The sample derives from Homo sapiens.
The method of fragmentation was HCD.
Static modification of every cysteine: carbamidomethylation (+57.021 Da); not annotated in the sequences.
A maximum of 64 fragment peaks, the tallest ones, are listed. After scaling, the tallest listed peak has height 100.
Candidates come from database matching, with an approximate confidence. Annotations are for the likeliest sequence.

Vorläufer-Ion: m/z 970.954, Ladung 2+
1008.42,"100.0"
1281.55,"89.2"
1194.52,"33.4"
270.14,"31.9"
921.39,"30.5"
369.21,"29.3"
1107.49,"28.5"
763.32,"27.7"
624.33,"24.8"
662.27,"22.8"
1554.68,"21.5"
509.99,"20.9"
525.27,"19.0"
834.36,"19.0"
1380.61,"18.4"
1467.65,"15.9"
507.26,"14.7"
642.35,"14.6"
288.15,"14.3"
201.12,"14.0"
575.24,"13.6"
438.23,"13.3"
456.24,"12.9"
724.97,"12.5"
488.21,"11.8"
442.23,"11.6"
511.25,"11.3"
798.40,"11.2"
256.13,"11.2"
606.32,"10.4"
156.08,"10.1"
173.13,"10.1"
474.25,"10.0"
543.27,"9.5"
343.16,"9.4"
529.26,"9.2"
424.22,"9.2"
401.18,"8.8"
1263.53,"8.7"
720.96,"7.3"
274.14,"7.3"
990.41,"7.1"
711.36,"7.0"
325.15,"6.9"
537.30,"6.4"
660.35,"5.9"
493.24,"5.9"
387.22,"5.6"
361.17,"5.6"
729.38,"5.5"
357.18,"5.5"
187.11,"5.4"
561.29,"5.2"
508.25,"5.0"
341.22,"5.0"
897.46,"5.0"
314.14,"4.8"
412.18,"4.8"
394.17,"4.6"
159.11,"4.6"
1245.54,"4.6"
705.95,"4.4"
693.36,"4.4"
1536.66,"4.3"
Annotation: 156.08 -> y1 +H, 314.14 -> y3 +SA, 401.18 -> y4 +S, 488.21 -> y5 +S, 575.24 -> y6 +S, 662.27 -> y7 +S, 763.32 -> y8 +T, 834.36 -> y9 +A, 921.39 -> y10 +S, 1008.42 -> y11 +S, 1107.49 -> y12 +V, 1194.52 -> y13 +S, 1281.55 -> y14 +S, 1380.61 -> y15 +V, 1467.65 -> y16 +S, 1554.68 -> y17 +S, 201.12 -> b2 +SL, 288.15 -> b3 +S, 387.22 -> b4 +V, 474.25 -> b5 +S, 561.29 -> b6 +S, 660.35 -> b7 +V, 990.41 -> y11-H2O, 1263.53 -> y14-H2O, 1536.66 -> y17-H2O, 270.14 -> b3-H2O, 369.21 -> b4-H2O, 456.24 -> b5-H2O, 543.27 -> b6-H2O, 642.35 -> b7-H2O, 729.38 -> b8-H2O, 173.13 -> a2, 159.11 -> int SV-CO, 187.11 -> int SV, 256.13 -> int SVS-H2O, 274.14 -> int SVS, 361.17 -> int SVSS
Top candidate: SLSVSSVSSVSSATSSSSSAH [99%]
PTMs: none
Molecular formula: C76H129N23O36
Monoisotopic mass: 1939.8971 Da
Explained intensity: 73%
Organism: Homo sapiens